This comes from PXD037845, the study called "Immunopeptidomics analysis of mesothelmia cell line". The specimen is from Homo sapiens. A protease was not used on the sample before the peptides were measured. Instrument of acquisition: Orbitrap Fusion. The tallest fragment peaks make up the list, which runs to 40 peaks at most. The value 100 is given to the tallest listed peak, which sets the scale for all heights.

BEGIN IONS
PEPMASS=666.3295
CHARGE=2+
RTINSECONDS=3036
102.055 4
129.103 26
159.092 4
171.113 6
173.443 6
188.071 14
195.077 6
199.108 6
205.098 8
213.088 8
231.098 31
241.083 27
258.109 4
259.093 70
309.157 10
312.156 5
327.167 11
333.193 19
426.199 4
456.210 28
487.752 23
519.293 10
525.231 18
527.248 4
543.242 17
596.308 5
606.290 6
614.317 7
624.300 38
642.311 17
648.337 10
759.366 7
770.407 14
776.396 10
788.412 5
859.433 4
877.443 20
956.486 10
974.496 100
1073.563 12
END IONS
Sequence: EEVPTQESVKW, probability 99%
Modifications: none; Formula: C59H90N14O21; Monoisotopic mass: 1330.6405 Da; Mass error: +3.0 ppm; Bond coverage: 8 of 10; Species: Homo sapiens; Measured neutral mass: 1330.644 Da; Order taken from the database: S8-V9
Identified fragments:
- a1, 102.06
- W immonium, 159.09
- PT-CO internal, 171.11
- PT internal, 199.11
- y1, 205.10
- a2, 231.10
- b2-H2O, 241.08
- QE internal, 258.11
- b2, 259.09
- PTQ-H2O internal, 309.16
- PTQ internal, 327.17
- y2, 333.19
- PTQE internal, 456.21
- y8++, 487.75
- y4, 519.29
- PTQES internal, 543.24
- PTQESV internal, 642.31
- y5, 648.34
- y6-NH3, 759.37
- y6, 776.40
- y7-H2O, 859.43
- y7, 877.44
- y8-H2O, 956.49
- y8, 974.50
- y9, 1073.56